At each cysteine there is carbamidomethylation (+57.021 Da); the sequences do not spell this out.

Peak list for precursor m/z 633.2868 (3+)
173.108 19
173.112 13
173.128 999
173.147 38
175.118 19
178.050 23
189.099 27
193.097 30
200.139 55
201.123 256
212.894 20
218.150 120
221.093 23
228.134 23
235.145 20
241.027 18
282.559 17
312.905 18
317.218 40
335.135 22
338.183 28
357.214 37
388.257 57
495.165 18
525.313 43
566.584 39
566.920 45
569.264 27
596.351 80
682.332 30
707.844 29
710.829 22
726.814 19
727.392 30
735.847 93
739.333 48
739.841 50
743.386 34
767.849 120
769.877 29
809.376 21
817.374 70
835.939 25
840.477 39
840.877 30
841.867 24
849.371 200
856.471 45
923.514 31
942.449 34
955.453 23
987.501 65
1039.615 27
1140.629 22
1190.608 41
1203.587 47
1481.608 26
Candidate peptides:
- TVYGGGCSEMLM(ox)AHAVAK 0.55
- TVYGGGCSEM(ox)LMAHAVAK 0.40
The site of the modification is ambiguous.
Protein match: T-complex protein 1 subunit beta (Cct2, G3HZ42) | Protein's organism: Cricetulus griseus | Measured neutral mass: 1896.839 Da
Peak labels under the best match: 173.128 -> a2+, 193.097 -> int. YG-CO, 200.139 -> y2-H2O+, 201.123 -> b2+, 218.150 -> y2+, 221.093 -> int. YG, 317.218 -> y3+, 335.135 -> int. YGGG, 388.257 -> y4+, 525.313 -> y5+, 566.584 -> y16+++, 566.920 -> y16+++ iso1, 596.351 -> y6+, 710.829 -> y13++, 735.847 -> y15-CH4SO++, 739.333 -> y14++, 739.841 -> y14++ iso1, 743.386 -> y7+, 767.849 -> y15++, 817.374 -> y16-CH4SO++, 849.371 -> y16++, 856.471 -> y8+, 923.514 -> y9-CH4SO+, 1203.587 -> y11+

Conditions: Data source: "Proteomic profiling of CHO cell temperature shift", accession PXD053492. Sampled organism(s): Cricetulus griseus. Experimental condition: strain: CHO-K1 (monoclonal antibody producing); material: cells; medium: SFM-II; treatment: 37 °C (no shift). Digestion enzyme: trypsin. Data were collected with HCD fragmentation on Orbitrap Eclipse.